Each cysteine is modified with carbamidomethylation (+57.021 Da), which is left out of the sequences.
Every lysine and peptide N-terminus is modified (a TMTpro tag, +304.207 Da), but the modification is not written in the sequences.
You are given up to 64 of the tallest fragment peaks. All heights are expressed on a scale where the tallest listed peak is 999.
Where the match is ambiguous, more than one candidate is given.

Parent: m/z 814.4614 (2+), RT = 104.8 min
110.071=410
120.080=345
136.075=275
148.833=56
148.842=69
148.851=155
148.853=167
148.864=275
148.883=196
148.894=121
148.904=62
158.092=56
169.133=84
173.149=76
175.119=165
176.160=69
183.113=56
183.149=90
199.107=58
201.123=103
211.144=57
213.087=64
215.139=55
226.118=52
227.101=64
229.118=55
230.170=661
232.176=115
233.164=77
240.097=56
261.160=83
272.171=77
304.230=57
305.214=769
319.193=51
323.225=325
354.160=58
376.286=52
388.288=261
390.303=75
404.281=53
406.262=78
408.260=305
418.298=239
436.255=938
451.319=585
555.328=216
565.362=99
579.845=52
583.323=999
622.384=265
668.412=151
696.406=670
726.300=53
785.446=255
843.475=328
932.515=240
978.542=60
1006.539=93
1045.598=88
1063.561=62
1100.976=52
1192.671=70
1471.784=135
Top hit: MFIFYGNK
Posterior probability: 99%
Not ruled out: none
Monoisotopic mass: 1626.9089 Da; Share of listed intensity explained: 58%; Protein match: AP-2 complex subunit alpha-2 (Ap2a2, P17427); Measured neutral mass: 1626.908 Da; Residues the ladder does not order: none
Annotation: imm F (120.080) | imm Y (136.075) | internal-FI-CO (233.164) | internal-FI (261.160) | cleaved tag (305.214) | a_1+ (408.260) | b_1+ (436.255) | y_1+ (451.319) | a_2+ (555.328) | y_2+ (565.362) | b_2+ (583.323) | y_3+ (622.384) | a_3+ (668.412) | b_3+ (696.406) | y_4+ (785.446) | b_4+ (843.475) | y_5+ (932.515) | a_5+ (978.542) | b_5+ (1006.539) | y_6+ (1045.598) | b_6+ (1063.561) | y_7+ (1192.671)

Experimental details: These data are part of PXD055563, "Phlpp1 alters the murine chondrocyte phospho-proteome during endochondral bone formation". The sample under study is from Mus musculus. The sample: material: chondrocytes; extract: total protein (unenriched); fraction: 06. The digest was prepared with trypsin. Spectrometer: Orbitrap Fusion Lumos.